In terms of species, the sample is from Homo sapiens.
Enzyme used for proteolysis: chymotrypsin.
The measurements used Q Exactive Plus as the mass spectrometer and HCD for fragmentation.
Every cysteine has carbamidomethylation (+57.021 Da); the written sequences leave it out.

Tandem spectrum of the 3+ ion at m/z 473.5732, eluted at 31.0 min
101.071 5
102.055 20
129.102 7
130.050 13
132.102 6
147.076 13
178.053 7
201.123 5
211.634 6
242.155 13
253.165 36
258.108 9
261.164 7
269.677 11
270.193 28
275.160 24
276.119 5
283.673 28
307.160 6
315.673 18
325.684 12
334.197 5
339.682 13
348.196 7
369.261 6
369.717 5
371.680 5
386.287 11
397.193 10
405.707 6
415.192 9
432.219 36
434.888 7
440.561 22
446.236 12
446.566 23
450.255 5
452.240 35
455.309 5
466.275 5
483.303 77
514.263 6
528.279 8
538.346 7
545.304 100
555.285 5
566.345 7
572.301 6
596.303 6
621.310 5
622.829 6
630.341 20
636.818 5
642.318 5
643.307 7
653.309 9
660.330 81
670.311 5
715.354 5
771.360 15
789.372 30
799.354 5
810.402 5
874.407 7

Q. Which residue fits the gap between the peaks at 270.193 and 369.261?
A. With a residue mass of 99.068, valine (V) matches the gap of 99.068.

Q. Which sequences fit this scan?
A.
1. IRVNM(+15.99)EDLREQ: 0.99

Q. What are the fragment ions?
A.
mz,ion
101.071,imm(Q)
102.055,imm(E)
130.050,y1-NH3
147.076,y1
242.155,b4++
253.165,b2-NH3
258.108,y2-H2O
270.193,b2
276.119,y2
307.160,b5-NH3++
315.673,b5++
369.261,b3
371.680,b6-NH3++
415.192,y3-NH3
432.219,y3
452.240,p-CH4SO+++
455.309,a4
466.275,b4-NH3
483.303,b4
514.263,EDLR internal
528.279,y4-NH3
545.304,y4
572.301,b9++
621.310,y10-CH4SO++
630.341,b5
636.818,b10++
642.318,y5-H2O
643.307,y5-NH3
653.309,y10++
660.330,y5
771.360,y6-H2O
789.372,y6
874.407,b7